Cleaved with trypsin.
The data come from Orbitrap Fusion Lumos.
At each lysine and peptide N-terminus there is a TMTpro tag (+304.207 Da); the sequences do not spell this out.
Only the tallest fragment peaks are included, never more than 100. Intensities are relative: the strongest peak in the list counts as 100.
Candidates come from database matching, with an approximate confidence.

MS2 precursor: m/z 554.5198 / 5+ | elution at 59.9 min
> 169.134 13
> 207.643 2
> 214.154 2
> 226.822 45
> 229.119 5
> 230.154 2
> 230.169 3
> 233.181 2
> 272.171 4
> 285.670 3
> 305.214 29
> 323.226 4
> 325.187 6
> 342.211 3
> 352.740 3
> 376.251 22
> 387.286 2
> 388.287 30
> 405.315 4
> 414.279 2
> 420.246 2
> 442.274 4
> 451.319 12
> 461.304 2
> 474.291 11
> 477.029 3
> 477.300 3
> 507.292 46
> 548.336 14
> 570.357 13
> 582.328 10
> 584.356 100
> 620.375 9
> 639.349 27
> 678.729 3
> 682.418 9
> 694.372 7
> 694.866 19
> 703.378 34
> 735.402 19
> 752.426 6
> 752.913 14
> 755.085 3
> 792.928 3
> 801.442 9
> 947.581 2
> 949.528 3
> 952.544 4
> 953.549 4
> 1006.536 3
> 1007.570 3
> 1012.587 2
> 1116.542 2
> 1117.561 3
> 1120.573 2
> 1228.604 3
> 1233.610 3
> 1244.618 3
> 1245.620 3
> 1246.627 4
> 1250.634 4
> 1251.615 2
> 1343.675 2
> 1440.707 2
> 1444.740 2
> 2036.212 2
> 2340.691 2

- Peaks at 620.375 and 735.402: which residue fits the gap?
  The gap comes to 115.027. The residue that fits is aspartate (D), residue mass 115.027.

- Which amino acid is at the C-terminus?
  Arginine (R)

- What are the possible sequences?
  AMIDKPVQNSEGWKPR (99%)

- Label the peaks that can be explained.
  y_2 = 272.17; y_3++ = 352.74; y_5 = 947.58; y_5++ = 474.29; y_7++ = 582.33; y_8++ = 639.35; y_9++ = 703.38; y_10++ = 752.91; y_11++ = 801.44; y_12+++ = 678.73; b_1 = 376.25; b_2 = 507.29; b_3 = 620.38; b_4 = 735.40; b_5++ = 584.36; b_7++ = 682.42; y_9-H2O++ = 694.37; y_9-NH3++ = 694.87; y_11-NH3++ = 792.93; internal-ID = 229.12; internal-PVQ = 325.19; internal-DK = 548.34; tag ion = 305.21